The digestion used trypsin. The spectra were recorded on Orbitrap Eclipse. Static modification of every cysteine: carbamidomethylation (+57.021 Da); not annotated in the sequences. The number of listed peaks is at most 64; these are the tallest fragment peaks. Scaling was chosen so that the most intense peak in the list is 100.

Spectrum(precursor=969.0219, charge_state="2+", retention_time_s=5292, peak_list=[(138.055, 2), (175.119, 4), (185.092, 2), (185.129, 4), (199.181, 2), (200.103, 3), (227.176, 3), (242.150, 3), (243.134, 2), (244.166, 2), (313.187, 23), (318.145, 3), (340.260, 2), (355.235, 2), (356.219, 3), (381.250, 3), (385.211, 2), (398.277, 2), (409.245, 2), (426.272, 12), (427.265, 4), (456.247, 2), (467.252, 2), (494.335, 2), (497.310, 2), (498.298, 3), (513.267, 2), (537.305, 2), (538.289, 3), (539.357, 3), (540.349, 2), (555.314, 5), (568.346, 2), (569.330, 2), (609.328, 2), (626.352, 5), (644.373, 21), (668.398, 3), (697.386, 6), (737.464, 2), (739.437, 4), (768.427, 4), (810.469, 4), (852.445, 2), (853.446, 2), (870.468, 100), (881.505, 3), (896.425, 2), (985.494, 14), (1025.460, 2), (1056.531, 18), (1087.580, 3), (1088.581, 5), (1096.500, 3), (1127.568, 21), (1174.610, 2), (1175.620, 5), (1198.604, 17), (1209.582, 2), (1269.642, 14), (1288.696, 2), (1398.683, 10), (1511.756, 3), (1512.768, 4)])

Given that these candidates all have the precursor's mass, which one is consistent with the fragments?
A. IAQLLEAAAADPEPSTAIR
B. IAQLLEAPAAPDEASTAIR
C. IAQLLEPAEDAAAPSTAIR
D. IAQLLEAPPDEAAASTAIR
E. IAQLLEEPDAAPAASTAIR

A (IAQLLEAAAADPEPSTAIR).

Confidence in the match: 99%
Peaks accounted for:
* 870.47 = y8
* 313.19 = b3
* 644.37 = y6
* 1127.57 = y11
* 1056.53 = y10
* 1198.60 = y12
* 1269.64 = y13
* 985.49 = y9
* 426.27 = b4
* 1398.68 = y14
* 810.47 = b8
* 175.12 = y1
* 1512.77 = y15 13C
* 739.44 = b7
* 185.13 = b2
* 539.36 = b5
* 200.10 = int(AQ)
* 668.40 = b6
* 227.18 = int(LL)
* 881.51 = b9
* 1511.76 = y15
* 356.22 = int(LLE)
* 242.15 = int(QL)
* 398.28 = a4
* 199.18 = int(LL-CO)
* 385.21 = int(LEAA)
* 853.45 = y8-NH3
* 185.09 = int(PS)
* 243.13 = int(LE)
* 355.24 = int(QLL)
* 409.25 = b4-NH3
Looks chimeric with: AM(ox)YEAFLAEAQQGEAHVG (2+, m/z 969.44): y9 896.43, y10 1025.46, y11 1096.50, y12 1209.58